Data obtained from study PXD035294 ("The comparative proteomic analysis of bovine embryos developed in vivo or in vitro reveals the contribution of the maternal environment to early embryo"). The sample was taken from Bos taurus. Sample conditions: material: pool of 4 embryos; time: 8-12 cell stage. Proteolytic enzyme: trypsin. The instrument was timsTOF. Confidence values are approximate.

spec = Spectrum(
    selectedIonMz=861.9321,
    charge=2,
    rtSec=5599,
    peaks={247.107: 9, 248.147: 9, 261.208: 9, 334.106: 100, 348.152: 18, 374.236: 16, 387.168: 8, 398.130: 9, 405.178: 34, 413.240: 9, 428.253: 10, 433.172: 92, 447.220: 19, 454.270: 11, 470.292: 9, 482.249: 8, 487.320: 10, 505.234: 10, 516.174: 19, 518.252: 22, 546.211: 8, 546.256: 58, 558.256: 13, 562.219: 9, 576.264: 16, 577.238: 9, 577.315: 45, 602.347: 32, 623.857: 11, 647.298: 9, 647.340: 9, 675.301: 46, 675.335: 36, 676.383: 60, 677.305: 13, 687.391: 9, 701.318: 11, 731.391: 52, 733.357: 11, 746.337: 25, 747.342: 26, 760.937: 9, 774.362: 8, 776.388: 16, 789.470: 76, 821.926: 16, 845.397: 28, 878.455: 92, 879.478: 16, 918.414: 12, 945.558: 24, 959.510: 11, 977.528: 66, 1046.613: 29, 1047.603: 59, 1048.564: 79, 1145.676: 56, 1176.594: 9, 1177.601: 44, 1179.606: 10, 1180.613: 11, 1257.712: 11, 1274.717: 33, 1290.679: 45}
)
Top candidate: ADM(ox)VIEAVFEDLNLK
Probability correct: 99%
Elemental formula: C76H123N17O26S
Calculated monoisotopic mass: 1721.8546 Da
Intensity explained: 51%
Stretches of unproven order: A1-M3, N13-K15
Fragment ions: 334.106 (b3) | 374.236 (y3) | 405.178 (a4) | 413.240 (int VIEA) | 433.172 (b4) | 447.220 (int EAVF) | 470.292 (y4-NH3) | 487.320 (y4) | 546.256 (b5) | 602.347 (y5) | 675.301 (b6) | 731.391 (y6) | 746.337 (b7) | 845.397 (b8) | 878.455 (y7) | 959.510 (y8-H2O) | 977.528 (y8) | 1048.564 (y9) | 1177.601 (y10) | 1290.679 (y11)